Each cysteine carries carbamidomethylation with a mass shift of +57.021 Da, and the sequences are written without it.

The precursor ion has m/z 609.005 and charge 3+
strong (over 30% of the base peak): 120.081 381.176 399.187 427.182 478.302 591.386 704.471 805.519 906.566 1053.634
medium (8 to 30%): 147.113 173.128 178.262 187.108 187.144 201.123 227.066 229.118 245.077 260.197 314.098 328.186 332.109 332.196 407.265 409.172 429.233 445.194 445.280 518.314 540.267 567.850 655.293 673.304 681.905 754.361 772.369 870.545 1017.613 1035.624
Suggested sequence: EDSILDVFTTILAFIK, probability 0.99
PTMs: none; Formula: C86H137N17O26; Calculated mass: 1823.9921 Da; Share of listed intensity explained: 86%; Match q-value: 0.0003
Annotation: imm F = 120.081, y1 = 147.113, internal-SI-CO = 173.128, internal-SI = 201.123, b2-H2O = 227.066, internal-LD = 229.118, b2 = 245.077, y2 = 260.197, b3-H2O = 314.098, internal-LDV = 328.186, b3 = 332.109, internal-LAF = 332.196, y3 = 407.265, b4-H2O = 427.182, internal-DSIL = 429.233, b4 = 445.194, internal-ILAF = 445.280, y4 = 478.302, y9-H2O(2+) = 518.314, b5-H2O = 540.267, y10-H2O(2+) = 567.850, y5 = 591.386, b6-H2O = 655.293, b6 = 673.304, y12-H2O(2+) = 681.905, y6 = 704.471, b7-H2O = 754.361, b7 = 772.369, y7 = 805.519, y8 = 906.566, y9-H2O = 1035.624, y9 = 1053.634

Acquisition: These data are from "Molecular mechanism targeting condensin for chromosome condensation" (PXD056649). The specimen is from Saccharomyces cerevisiae. The digest was prepared with trypsin. The mass spectrometer was Orbitrap Fusion Lumos.